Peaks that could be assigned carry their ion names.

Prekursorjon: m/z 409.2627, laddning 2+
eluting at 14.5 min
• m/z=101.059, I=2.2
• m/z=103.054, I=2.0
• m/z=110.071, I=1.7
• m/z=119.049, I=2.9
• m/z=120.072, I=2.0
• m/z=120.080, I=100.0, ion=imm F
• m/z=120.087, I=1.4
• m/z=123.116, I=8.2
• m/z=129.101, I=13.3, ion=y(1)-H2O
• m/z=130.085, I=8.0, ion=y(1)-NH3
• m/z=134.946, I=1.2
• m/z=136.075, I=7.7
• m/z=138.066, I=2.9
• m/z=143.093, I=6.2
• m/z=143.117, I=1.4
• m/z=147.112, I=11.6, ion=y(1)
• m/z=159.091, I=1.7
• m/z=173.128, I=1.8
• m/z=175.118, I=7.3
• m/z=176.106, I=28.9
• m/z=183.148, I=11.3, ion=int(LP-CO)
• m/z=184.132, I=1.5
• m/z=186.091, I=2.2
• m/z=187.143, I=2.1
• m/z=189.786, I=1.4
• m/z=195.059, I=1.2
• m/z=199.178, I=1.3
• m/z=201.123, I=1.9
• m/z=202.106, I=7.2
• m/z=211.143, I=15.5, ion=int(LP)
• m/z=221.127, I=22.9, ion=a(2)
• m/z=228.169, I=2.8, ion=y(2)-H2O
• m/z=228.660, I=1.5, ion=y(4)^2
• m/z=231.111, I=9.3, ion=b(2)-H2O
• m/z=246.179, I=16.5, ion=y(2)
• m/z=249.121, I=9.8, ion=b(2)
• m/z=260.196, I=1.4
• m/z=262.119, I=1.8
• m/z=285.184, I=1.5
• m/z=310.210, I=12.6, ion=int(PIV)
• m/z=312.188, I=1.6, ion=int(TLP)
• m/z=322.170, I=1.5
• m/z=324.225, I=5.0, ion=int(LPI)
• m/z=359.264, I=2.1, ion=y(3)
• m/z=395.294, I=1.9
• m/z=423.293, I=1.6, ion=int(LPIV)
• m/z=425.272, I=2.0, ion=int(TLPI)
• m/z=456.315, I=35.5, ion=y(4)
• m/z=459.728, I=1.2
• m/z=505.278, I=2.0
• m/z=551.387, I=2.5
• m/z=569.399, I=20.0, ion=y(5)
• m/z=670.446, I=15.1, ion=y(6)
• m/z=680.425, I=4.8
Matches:
#1 FTLPIVK - 99%
Modified residues: none
Formula: C41H68N8O9
Theoretical neutral mass: 816.5109 Da
Share of listed intensity explained: 73%
Backbone bonds with an ion: 6 of 6
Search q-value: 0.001
Precursor neutral mass: 816.511 Da

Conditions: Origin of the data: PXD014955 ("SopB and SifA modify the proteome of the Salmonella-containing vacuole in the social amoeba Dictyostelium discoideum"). The study's record names Dictyostelium discoideum and Salmonella enterica subsp. enterica serovar Typhimurium str. 14028S. Conditions of this sample: fraction: gel slice 3. Digestion was done with trypsin. Measured on Q Exactive (HCD).